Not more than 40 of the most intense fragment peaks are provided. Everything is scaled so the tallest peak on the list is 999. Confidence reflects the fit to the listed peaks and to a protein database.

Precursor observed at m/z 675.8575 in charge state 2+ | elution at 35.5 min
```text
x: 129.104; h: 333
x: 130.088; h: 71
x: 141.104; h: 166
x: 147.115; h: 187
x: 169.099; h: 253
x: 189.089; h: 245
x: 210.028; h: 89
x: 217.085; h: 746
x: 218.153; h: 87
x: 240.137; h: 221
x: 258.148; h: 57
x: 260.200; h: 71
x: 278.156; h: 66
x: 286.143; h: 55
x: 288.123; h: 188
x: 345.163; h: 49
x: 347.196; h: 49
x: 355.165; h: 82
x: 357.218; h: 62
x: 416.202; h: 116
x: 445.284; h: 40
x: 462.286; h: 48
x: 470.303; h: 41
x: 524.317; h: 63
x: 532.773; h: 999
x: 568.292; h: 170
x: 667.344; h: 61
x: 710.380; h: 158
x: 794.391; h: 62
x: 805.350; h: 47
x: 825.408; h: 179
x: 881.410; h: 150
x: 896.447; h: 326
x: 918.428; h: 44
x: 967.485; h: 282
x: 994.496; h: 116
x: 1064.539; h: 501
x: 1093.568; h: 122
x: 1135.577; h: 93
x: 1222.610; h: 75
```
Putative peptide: KEVLGNTFDEAK 0.99
Theoretical neutral mass: 1349.6827 Da | Precursor mass error: +13.1 ppm | Bonds covered: 7 of 11 | From protein: L,D-TPase catalytic domain-containing protein (CKN69_05240, A0A7Z8CZA0) | Residues whose order the peaks leave open: G5-D9
Assigned peaks:
y1	147.12
y2	218.15
y3	347.20
y8	881.41
y9	994.50
y10	1093.57
y11	1222.61
b2	258.15
b3	357.22
b4	470.30
y1-H2O	129.10
y1-NH3	130.09
b2-H2O	240.14
precursor-NH3²⁺	667.34
Looks chimeric with: SEAPAADGETYIK/2 at m/z 676.33, with b2 217.09, y2 260.20, b3 288.12, y4 524.32, y6 710.38, y7 825.41, y8 896.45, y9 967.49, y10 1064.54, y11 1135.58

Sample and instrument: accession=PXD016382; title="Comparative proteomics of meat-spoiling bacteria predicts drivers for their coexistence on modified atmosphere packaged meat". Conditions of this sample: material: bacterial cells; medium: meat simulation medium; time: exponential growth phase. Proteins were subjected to digestion with trypsin. These are HCD spectra acquired on Q Exactive HF-X.